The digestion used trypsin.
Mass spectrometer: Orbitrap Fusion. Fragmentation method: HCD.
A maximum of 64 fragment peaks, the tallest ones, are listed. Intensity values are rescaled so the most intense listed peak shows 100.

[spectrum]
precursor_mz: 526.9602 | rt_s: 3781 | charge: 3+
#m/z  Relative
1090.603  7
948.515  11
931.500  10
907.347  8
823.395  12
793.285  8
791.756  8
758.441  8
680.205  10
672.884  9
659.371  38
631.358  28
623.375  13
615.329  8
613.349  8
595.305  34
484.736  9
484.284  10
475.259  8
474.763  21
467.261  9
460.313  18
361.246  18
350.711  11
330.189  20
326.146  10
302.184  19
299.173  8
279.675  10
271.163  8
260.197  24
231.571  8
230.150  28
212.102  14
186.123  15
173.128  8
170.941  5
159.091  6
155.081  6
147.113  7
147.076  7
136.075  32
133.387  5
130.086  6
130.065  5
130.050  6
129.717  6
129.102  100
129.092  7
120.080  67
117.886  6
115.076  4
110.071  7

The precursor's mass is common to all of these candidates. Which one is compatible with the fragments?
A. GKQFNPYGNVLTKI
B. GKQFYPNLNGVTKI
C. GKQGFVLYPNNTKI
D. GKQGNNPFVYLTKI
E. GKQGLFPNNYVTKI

GKQGLFPNNYVTKI, listed as E. Count the b and y ions that match: 3 for A, 4 for B, 3 for C, 3 for D and 9 for E.

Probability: 99%
Assigned peaks:
* 260.20 = y2
* 361.25 = y3
* 460.31 = y4
* 623.38 = y5
* 948.52 = y8
* 474.76 = y8 2+
* 186.12 = b2
* 484.28 = b5
* 631.36 = b6
* 931.50 = y8-NH3
* 467.26 = b5-NH3
* 613.35 = b6-H2O
* 299.17 = internal QGL
* 326.15 = internal PNN
* 120.08 = imm F
* 136.08 = imm Y